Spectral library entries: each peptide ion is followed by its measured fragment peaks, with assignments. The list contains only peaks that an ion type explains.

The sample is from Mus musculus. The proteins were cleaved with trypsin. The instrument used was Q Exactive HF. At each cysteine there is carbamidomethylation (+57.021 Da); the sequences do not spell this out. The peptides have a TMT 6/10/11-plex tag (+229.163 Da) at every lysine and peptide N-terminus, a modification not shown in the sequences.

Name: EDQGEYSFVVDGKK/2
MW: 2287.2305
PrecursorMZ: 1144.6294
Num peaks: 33
230.171 71 tag ion
331.218 9 a1
359.213 15 b1
376.276 20 y1
415.287 7 int. GK
474.241 52 b2
574.305 7 a3
602.299 13 b3
659.321 10 b4
733.535 6 y2
760.369 14 a5
788.364 28 b5
790.557 100 y3
887.574 3 y4-H2O
888.562 5 y4-NH3
905.584 34 y4
923.432 7 a6
951.428 13 b6
1004.652 9 y5
1010.464 4 a7
1020.450 6 b7-H2O
1038.460 14 b7
1103.722 3 y6
1136.119 2 precursor-NH3^2+
1157.530 7 a8
1167.519 5 b8-H2O
1185.527 12 b8
1256.603 3 a9
1284.598 11 b9
1337.827 2 y8
1383.671 5 b10
1498.692 8 b11
1499.697 9 b11 isotope
Probability: 99%

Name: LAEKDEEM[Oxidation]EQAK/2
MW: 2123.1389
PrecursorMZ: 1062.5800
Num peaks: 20
230.171 100 tag ion
315.260 7 a1
343.255 15 b1
376.276 30 y1
414.292 8 b2
447.314 13 y2
515.339 2 a3
543.335 8 b3
558.346 3 y3-NH3
575.372 9 y3
704.418 6 y4
872.601 3 a4
900.591 3 b4
1015.622 15 b5
1030.581 19 precursor-CH4SO^2+
1045.537 4 y7-CH4SO
1053.569 4 precursor-H2O^2+
1144.659 3 b6
1245.706 3 a7
1273.711 5 b7
Probability: 99%

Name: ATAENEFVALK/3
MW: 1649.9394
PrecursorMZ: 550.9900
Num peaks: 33
102.056 22 immonium E
120.081 100 immonium F
143.118 3 int. VA-CO
171.113 2 int. VA
219.149 6 int. FV-CO
226.083 8 int. EN-H2O
230.171 28 tag ion
244.093 5 int. EN
247.145 2 int. FV
273.214 3 a1
301.208 9 b1
359.251 2 y1-NH3
374.263 2 a2
376.276 57 y1
384.247 3 b2-H2O
402.255 14 b2
445.298 4 a3
455.285 3 b3-H2O
473.293 26 b3
489.361 38 y2
560.398 53 y3
574.341 9 a4
602.336 45 b4
659.467 17 y4
688.385 7 a5
698.374 1 b5-H2O
699.359 2 b5-NH3
716.379 47 b5
806.539 3 y5
817.427 26 a6
845.422 64 b6
964.498 4 a7
992.492 7 b7
Probability: 99%

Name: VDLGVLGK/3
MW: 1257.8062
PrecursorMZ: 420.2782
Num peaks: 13
230.171 36 tag ion
301.244 10 a1
329.239 12 b1
376.276 20 y1
433.298 100 y2
444.266 67 b2
529.356 6 a3
546.383 24 y3
557.351 29 b3
586.377 4 a4
614.372 94 b4
685.446 17 y5-NH3
713.440 11 b5
Probability: 99%